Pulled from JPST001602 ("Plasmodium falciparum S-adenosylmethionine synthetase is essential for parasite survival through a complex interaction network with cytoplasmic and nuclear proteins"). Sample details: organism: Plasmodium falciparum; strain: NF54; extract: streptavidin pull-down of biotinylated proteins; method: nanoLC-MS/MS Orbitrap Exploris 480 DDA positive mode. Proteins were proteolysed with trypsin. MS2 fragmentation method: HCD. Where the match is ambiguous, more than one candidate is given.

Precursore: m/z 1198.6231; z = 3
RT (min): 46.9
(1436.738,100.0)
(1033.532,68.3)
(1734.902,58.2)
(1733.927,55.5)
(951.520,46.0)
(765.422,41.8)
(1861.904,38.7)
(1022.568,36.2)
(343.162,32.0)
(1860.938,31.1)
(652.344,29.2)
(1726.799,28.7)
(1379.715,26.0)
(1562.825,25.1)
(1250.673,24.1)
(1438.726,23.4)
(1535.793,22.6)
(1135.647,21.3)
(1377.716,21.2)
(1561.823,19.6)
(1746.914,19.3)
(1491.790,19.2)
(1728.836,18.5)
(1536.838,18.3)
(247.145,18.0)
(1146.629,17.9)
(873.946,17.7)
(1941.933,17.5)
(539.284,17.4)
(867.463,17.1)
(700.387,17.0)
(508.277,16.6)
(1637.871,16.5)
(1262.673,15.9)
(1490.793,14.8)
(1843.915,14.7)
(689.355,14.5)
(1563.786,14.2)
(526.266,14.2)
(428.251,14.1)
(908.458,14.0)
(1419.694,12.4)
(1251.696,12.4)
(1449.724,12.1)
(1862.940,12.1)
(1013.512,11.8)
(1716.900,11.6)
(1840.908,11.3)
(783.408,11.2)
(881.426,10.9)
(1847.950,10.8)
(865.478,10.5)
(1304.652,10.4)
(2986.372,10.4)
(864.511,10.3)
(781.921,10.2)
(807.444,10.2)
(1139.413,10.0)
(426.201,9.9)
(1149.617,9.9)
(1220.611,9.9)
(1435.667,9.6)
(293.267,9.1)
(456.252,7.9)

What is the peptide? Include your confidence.
EVVQQISLHDIDLANANPTVGEDLASVLNSYLR - 0.98

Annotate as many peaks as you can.
652.344 [y5] | 765.422 [y6 +L] | 864.511 [y7 +V] | 951.520 [y8 +S] | 1022.568 [y9 +A] | 1135.647 [y10 +L] | 1250.673 [y11 +D] | 1379.715 [y12 +E] | 1436.738 [y13 +G] | 1535.793 [y14 +V] | 1733.927 [y16 +PT] | 867.463 [y16 2+] | 1847.950 [y17 +N] | 456.252 [b4] | 1262.673 [b11] | 1377.716 [b12 +D] | 689.355 [b12 2+] | 1490.793 [b13 +L] | 1561.823 [b14 +A] | 1746.914 [b16 +NA] | 873.946 [b16 2+] | 1860.938 [b17 +N] | 1419.694 [y13-NH3] | 1716.900 [y16-NH3] | 1843.915 [b17-NH3] | 1563.786 [b30-NH3 2+] | 428.251 [a4] | 1491.790 [b13 iso1] | 1562.825 [b14 iso1]

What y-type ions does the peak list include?
y5, y6, y7, y8, y9, y10, y11, y12, y13, y14, y16 and y17.

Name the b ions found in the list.
b4, b11, b12, b13, b14, b16 and b17.

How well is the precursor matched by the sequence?
Against the calculated m/z of 1198.6197, the error is +2.8 ppm.